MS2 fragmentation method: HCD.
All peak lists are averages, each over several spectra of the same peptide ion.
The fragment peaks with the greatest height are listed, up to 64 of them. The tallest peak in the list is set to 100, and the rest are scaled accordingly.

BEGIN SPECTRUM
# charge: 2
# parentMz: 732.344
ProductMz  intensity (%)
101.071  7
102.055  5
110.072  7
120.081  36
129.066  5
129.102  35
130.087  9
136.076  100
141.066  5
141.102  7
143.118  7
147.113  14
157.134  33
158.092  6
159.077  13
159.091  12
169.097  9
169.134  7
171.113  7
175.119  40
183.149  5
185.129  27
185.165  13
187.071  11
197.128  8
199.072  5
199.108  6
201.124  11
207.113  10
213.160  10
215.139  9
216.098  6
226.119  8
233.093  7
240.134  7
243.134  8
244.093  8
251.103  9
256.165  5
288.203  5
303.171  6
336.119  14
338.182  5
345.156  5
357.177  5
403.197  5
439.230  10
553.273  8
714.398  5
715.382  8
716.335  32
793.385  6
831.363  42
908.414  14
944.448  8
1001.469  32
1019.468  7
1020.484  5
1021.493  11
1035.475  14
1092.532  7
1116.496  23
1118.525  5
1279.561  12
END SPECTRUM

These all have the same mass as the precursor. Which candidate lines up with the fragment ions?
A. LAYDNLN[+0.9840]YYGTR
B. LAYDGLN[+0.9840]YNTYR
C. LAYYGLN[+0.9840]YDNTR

Final answer: B, LAYDGLN[+0.9840]YNTYR.

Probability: 99%
Fragment ions:
136.076  immonium Y
143.118  int GL-CO
157.134  a2
158.092  y1-NH3
171.113  int GL
175.119  y1
185.129  b2
216.098  int NT
336.119  int YDG
338.182  y2
439.230  y3
553.273  y4
716.335  y5
831.363  y6
944.448  y7
1001.469  y8
1116.496  y9
1279.561  y10